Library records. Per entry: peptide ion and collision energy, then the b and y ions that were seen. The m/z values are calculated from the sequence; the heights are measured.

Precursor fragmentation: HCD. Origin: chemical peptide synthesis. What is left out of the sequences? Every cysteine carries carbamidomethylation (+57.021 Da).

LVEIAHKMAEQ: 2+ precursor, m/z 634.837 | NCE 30
• 147.076; 100 y1
• 213.160; 56 b2
• 276.119; 5 y2
• 342.202; 44 b3
• 372.179; 3 y6 2+
• 407.697; 8 y7 2+
• 455.286; 6 b4
• 464.239; 12 y8 2+
• 478.197; 3 y4
• 528.761; 30 y9 2+
• 561.802; 9 b10 2+
• 578.295; 15 y10 2+
• 606.292; 17 y5
• 663.382; 6 b6
• 743.350; 35 y6
• 791.477; 6 b7
• 814.388; 36 y7
• 922.518; 8 b8
• 927.472; 15 y8
• 1056.514; 30 y9
• 1122.598; 17 b10

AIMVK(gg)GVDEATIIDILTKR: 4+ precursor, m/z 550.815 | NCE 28
• 175.119; 5 y1
• 185.128; 32 b2
• 315.719; 5 y5 2+
• 316.169; 10 b3
• 404.262; 5 y3
• 415.237; 5 b4
• 429.774; 17 y7 2+
• 486.316; 11 y8 2+
• 517.346; 9 y4
• 536.840; 21 y9 2+
• 572.358; 18 y10 2+
• 596.007; 45 y15 3+
• 629.030; 42 y16 3+
• 630.430; 7 y5
• 636.880; 9 y11 2+
• 657.375; 4 b5
• 672.710; 100 y17 3+
• 694.393; 41 y12 2+
• 710.405; 3 y18 3+
• 743.927; 10 y13 2+
• 745.457; 20 y6
• 772.438; 58 y14 2+
• 858.541; 22 y7
• 893.507; 31 y15 2+
• 943.041; 4 y16 2+
• 971.625; 7 y8
• 1072.672; 4 y9

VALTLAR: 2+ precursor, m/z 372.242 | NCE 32
• 171.113; 37 b2
• 175.119; 25 y1
• 246.156; 7 y2
• 284.197; 2 b3
• 359.240; 23 y3
• 460.288; 70 y4
• 573.372; 100 y5
• 644.409; 74 y6

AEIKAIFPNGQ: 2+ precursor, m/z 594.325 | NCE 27
• 201.087; 19 b2
• 314.171; 8 b3
• 442.266; 7 b4
• 513.303; 32 b5
• 562.262; 60 y5
• 626.387; 100 b6
• 675.346; 4 y6
• 874.478; 4 y8
• 987.562; 5 y9

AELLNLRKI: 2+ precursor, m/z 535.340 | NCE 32
• 132.102; 2 y1
• 201.087; 95 b2
• 260.197; 6 y2
• 314.171; 41 b3
• 322.216; 5 y5 2+
• 378.758; 20 y6 2+
• 416.298; 12 y3
• 427.255; 2 b4
• 435.300; 42 y7 2+
• 499.821; 12 y8 2+
• 529.382; 19 y4
• 643.425; 100 y5
• 654.382; 3 b6
• 756.509; 90 y6
• 810.483; 3 b7
• 869.593; 59 y7
• 938.578; 2 b8
• 998.636; 3 y8

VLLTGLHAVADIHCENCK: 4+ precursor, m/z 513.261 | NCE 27
• 147.113; 3 y1
• 213.160; 29 b2
• 307.143; 2 y2
• 421.186; 3 y3
• 424.163; 15 y6 2+
• 480.705; 65 y7 2+
• 485.215; 9 y12 3+
• 522.910; 2 y13 3+
• 541.917; 9 y14 3+
• 550.229; 2 y4
• 573.737; 2 y9 2+
• 575.600; 41 y15 3+
• 613.294; 100 y16 3+
• 623.271; 6 y10 2+
• 650.989; 28 y17 3+
• 658.790; 14 y11 2+
• 710.260; 17 y5
• 727.319; 21 y12 2+
• 812.372; 10 y14 2+
• 847.319; 5 y6
• 862.896; 12 y15 2+
• 1146.467; 2 y9

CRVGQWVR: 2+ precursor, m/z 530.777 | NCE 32
• 175.119; 100 y1
• 274.187; 7 y2
• 317.139; 17 b2
• 394.187; 13 b6 2+
• 416.207; 5 b3
• 443.721; 3 b7 2+
• 450.762; 5 y7 2+
• 460.267; 14 y3
• 473.229; 5 b4
• 588.325; 8 y4
• 601.287; 45 b5
• 645.347; 56 y5
• 744.415; 75 y6
• 787.367; 52 b6
• 886.435; 51 b7

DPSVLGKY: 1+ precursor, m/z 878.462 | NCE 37
• 213.087; 36 b2
• 300.119; 100 b3
• 310.176; 27 y2
• 367.198; 27 y3
• 399.187; 16 b4
• 480.282; 18 y4
• 512.271; 9 b5
• 569.293; 5 b6
• 579.350; 2 y5
• 763.435; 9 y7